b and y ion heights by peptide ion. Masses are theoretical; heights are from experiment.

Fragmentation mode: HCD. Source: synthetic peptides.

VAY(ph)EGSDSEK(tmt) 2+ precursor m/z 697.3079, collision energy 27
- 851.431  1.00 "y6"
- 414.142  0.84 "b3"
- 543.185  0.61 "b4"
- 980.473  0.52 "y7"
- 592.350  0.50 "y3"
- 376.276  0.48 "y1"
- 612.255  0.42 "y8²⁺"
- 707.377  0.39 "y4"
- 794.409  0.34 "y5"
- 505.318  0.28 "y2"
- 647.774  0.28 "y9²⁺"
- 171.113  0.23 "b2"
- 1223.503  0.19 "y8"
- 802.266  0.16 "b7"
- 600.207  0.12 "b5"
- 687.239  0.07 "b6"
- 1018.340  0.06 "b9"
- 490.740  0.03 "y7²⁺"

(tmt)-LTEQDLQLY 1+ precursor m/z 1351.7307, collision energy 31
- 816.430  1.00 "b5"
- 1057.573  0.72 "b7"
- 929.514  0.38 "b6"
- 1170.657  0.25 "b8"
- 573.345  0.20 "b3"
- 701.403  0.15 "b4"
- 343.254  0.13 "b1"
- 444.302  0.10 "b2"

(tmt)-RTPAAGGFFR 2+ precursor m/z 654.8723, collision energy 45
- 175.119  1.00 "y1"
- 822.426  0.39 "y8"
- 386.271  0.26 "b1"
- 840.489  0.17 "b7"
- 420.748  0.15 "b7²⁺"
- 923.473  0.13 "y9"
- 654.336  0.12 "y6"
- 322.187  0.09 "y2"
- 392.237  0.08 "b6²⁺"
- 583.299  0.07 "y5"
- 725.373  0.07 "y7"
- 783.467  0.04 "b6"
- 987.557  0.04 "b8"
- 487.319  0.03 "b2"
- 494.282  0.03 "b8²⁺"
- 526.277  0.03 "y4"
- 363.727  0.02 "b5²⁺"

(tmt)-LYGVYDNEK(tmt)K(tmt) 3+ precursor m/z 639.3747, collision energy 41
- 343.254  1.00 "b1"
- 563.339  0.64 "b3"
- 376.276  0.63 "y1"
- 488.813  0.60 "y4²⁺"
- 506.318  0.44 "b2"
- 940.498  0.44 "b6"
- 662.407  0.42 "b4"
- 787.435  0.30 "y9²⁺"
- 705.903  0.22 "y8²⁺"
- 1254.709  0.21 "y6"
- 367.270  0.19 "y2²⁺"
- 627.858  0.16 "y6²⁺"
- 733.534  0.14 "y2"
- 976.619  0.13 "y4"
- 1091.646  0.13 "y5"
- 825.471  0.12 "b5"
- 1183.583  0.11 "b8"
- 546.327  0.09 "y5²⁺"
- 1054.541  0.09 "b7"
- 431.792  0.08 "y3²⁺"
- 677.393  0.06 "y7²⁺"
- 1410.799  0.06 "y8"
- 770.924  0.03 "b9²⁺"
- 862.576  0.03 "y3"
- 1353.778  0.02 "y7"

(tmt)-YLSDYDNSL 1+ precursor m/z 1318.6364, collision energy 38
- 393.234  1.00 "b1"
- 708.377  0.72 "b4"
- 506.318  0.36 "b2"
- 986.467  0.21 "b6"
- 593.350  0.18 "b3"
- 1100.510  0.05 "b7"
- 871.440  0.04 "b5"
- 219.134  0.01 "y2"
- 1187.542  0.01 "b8"

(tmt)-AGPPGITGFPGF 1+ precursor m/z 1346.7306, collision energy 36
- 609.356  1.00 "b5"
- 358.229  0.89 "b2"
- 880.509  0.58 "b8"
- 722.440  0.52 "b6"
- 301.207  0.46 "b1"
- 455.282  0.37 "b3"
- 823.488  0.36 "b7"
- 1027.577  0.24 "b9"
- 320.160  0.21 "y3"
- 989.509  0.12 "y10"
- 467.229  0.04 "y4"
- 552.334  0.03 "b4"
- 223.108  0.02 "y2"
- 892.456  0.02 "y9"
- 1181.652  0.02 "b11"
- 1046.531  0.01 "y11"

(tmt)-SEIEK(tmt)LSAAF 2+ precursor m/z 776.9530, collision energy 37
- 623.376  1.00 "b7²⁺"
- 658.895  0.85 "b8²⁺"
- 694.414  0.58 "b9²⁺"
- 523.318  0.48 "b5²⁺"
- 579.860  0.48 "b6²⁺"
- 446.245  0.44 "b2"
- 688.371  0.35 "b4"
- 559.329  0.21 "b3"
- 317.202  0.15 "b1"
- 865.534  0.13 "y6"
- 994.577  0.10 "y7"
- 1107.661  0.08 "y8"
- 1236.704  0.06 "y9"
- 166.086  0.04 "y1"
- 237.123  0.04 "y2"
- 1045.629  0.04 "b5"

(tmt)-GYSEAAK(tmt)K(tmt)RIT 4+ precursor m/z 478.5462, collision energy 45
- 450.255  1.00 "b2"
- 287.192  0.94 "b1"
- 537.287  0.84 "b3"
- 666.330  0.75 "b4"
- 737.367  0.26 "b5"
- 415.952  0.23 "y7³⁺"
- 508.311  0.22 "b8³⁺"
- 583.335  0.16 "b7²⁺"
- 731.461  0.16 "y9²⁺"
- 808.404  0.11 "b6"
- 623.424  0.10 "y7²⁺"
- 120.066  0.09 "y1"
- 389.251  0.09 "y3"
- 487.977  0.06 "y9³⁺"
- 542.331  0.06 "y10³⁺"
- 233.150  0.04 "y2"
- 373.758  0.03 "y4²⁺"
- 587.905  0.03 "y6²⁺"
- 687.945  0.03 "y8²⁺"
- 458.966  0.02 "y8³⁺"